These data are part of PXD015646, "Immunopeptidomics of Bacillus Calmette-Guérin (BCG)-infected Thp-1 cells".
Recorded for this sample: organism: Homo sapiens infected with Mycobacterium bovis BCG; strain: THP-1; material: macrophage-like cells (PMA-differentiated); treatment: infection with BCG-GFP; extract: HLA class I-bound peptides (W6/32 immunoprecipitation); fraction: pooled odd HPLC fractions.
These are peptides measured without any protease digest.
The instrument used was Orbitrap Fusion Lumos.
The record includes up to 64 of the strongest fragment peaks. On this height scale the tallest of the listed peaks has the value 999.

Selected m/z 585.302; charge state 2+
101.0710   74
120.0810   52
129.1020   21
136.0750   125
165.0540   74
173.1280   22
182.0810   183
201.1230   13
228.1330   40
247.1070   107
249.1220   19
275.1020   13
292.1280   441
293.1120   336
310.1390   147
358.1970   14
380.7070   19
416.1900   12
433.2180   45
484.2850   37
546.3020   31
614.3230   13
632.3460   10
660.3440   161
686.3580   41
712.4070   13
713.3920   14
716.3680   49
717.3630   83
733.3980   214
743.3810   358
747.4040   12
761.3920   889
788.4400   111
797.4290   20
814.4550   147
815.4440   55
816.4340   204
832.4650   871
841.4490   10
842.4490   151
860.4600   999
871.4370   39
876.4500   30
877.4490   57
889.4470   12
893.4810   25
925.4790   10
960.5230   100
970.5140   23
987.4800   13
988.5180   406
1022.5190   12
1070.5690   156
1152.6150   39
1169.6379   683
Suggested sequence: FERINTVQY [firm, 99%]
Mods: none
Matched intensity: 74%
Cleavages seen: 8 of 8
Protein: Zinc finger-containing ubiquitin peptidase 1 (ZUP1, Q96AP4)
Measured neutral mass: 1168.589 Da
Order not fixed by the main ion series: none
Assignments:
101.0710,imm(Q)
120.0810,imm(F)
136.0750,imm(Y)
173.1280,int. TV-CO
182.0810,y1
201.1230,int. TV
228.1330,int. IN
249.1220,a2
292.1280,y2-H2O
293.1120,y2-NH3
310.1390,y2
416.1900,b3-NH3
433.2180,b3
546.3020,b4
632.3460,a5
660.3440,b5
733.3980,a6
743.3810,b6-H2O
761.3920,b6
832.4650,a7
842.4490,b7-H2O
860.4600,b7
876.4500,y7-NH3
893.4810,y7
960.5230,a8
970.5140,b8-H2O
988.5180,b8
1022.5190,y8